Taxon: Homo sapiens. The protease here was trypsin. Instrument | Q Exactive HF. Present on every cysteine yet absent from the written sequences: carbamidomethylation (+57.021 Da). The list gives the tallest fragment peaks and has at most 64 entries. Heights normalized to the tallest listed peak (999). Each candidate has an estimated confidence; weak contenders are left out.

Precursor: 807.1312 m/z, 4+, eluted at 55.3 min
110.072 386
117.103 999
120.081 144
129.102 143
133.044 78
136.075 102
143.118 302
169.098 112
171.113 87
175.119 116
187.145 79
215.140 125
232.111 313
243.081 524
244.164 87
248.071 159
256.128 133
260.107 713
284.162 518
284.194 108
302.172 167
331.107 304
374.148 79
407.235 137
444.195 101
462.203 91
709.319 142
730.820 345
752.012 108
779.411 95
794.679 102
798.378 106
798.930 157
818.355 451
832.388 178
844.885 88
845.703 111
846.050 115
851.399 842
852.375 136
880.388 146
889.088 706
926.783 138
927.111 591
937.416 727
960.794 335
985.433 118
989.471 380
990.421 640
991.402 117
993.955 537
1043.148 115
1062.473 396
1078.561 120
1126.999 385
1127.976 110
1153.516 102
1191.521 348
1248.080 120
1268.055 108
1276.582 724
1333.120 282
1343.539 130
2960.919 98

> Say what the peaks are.
175.119 = y1 +R, 818.355 = y7, 990.421 = y9 +GD, 730.820 = y14++, 844.885 = y16++ +LD, 880.388 = y17++ +A, 937.416 = y18++ +N, 993.955 = y19++ +L, 1062.473 = y20++ +H, 1126.999 = y21++ +E, 1191.521 = y22++ +E, 794.679 = y22+++, 1248.080 = y23++ +L, 832.388 = y23+++, 1276.582 = y24++ +G, 851.399 = y24+++, 1333.120 = y25++ +L, 889.088 = y25+++, 926.783 = y26+++ +L, 989.471 = y28+++ +ST, 260.107 = b2 +VC, 985.433 = y19-NH3++, 1268.055 = y24-NH3++, 232.111 = a2, 143.118 = int(LG-CO), 171.113 = int(LG), 187.145 = int(TL-CO), 215.140 = int(TL), 248.071 = int(CS), 284.162 = int(STL-H2O), 302.172 = int(STL), 462.203 = int(CSTL), 110.072 = imm. H, 133.044 = imm. C(cam)

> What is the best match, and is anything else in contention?
VCSTLLGLEEHLNALDRAAGDGDCGTTHSR
P(correct): 0.99

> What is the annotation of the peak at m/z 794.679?
It is y22+++ at m/z 794.679: the last 22 residues (EEHLNALDRAAGDGDCGTTHSR), charge 3+.

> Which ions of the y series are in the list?
y1, y7, y9, y14, y16, y17, y18, y19, y20, y21, y22, y23, y24, y25, y26 and y28.